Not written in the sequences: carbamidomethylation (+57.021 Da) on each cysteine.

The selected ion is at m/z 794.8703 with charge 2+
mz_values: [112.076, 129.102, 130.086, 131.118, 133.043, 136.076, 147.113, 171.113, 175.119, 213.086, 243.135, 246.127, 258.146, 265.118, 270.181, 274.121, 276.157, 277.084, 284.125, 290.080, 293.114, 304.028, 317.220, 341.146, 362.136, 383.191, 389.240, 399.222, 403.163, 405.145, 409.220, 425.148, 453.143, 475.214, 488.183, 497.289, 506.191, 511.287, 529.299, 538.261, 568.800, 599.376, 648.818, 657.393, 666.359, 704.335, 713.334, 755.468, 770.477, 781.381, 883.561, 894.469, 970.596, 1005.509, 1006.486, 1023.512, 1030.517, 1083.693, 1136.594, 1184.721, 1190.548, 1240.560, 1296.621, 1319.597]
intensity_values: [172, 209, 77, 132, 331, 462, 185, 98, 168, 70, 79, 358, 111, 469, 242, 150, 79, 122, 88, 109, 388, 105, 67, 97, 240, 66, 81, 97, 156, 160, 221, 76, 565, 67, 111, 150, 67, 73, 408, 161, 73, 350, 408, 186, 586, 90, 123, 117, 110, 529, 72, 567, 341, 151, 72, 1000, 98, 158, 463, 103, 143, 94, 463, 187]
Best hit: YECIEIDKESFR, 0.99
Mods: only the fixed ones
Calculated monoisotopic mass: 1587.7239 Da
Error: +1.3 ppm
Explained intensity: 61%
Bond coverage: 10 of 11
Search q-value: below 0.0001
From protein: Uncharacterized protein (HCBAA847_1551, A0AAI8MNJ4)
Protein positions: 632-643
Protein's organism: Helicobacter cinaedi
Observed mass: 1587.726 Da
Residues the ladder does not order: S10-F11
What each peak is: y8 (1023.512), y5 (666.359), y7 (894.469), b3 (453.143), y6 (781.381), a2 (265.118), y10 (1296.621), y9 (1136.594), imm. Y (136.076), y10(2+) (648.818), b2 (293.114), int. CI-CO (246.127), imm. C(cam) (133.043), y3 (409.220), y1 (175.119), y4 (538.261), int. ECI (403.163), y8-H2O (1005.509), int. CI (274.121), y11(2+) (713.334), int. KE (258.146), int. EC (290.080), y11-H2O(2+) (704.335), int. IE (243.135), a3 (425.148), y9(2+) (568.800), y8-NH3 (1006.486)
Likely interfering peptide: M(ox)EQTLSIIKPDAVK, charge 2, m/z 794.94; its peaks: y1 (147.113), b2 (277.084), y3 (317.220), b3 (405.145), b4 (506.191), y5 (529.299), y6 (657.393), y7 (770.477), y8 (883.561), y9 (970.596), y11 (1184.721)

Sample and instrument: Sample: Helicobacter cinaedi CCUG 18818 = ATCC BAA-847. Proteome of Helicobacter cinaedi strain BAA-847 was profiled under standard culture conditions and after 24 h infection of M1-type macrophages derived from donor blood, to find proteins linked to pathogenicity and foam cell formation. Conditions of this sample: strain: ATCC BAA-847. The peptides come from proteins digested with trypsin. MS/MS acquired on Q Exactive HF.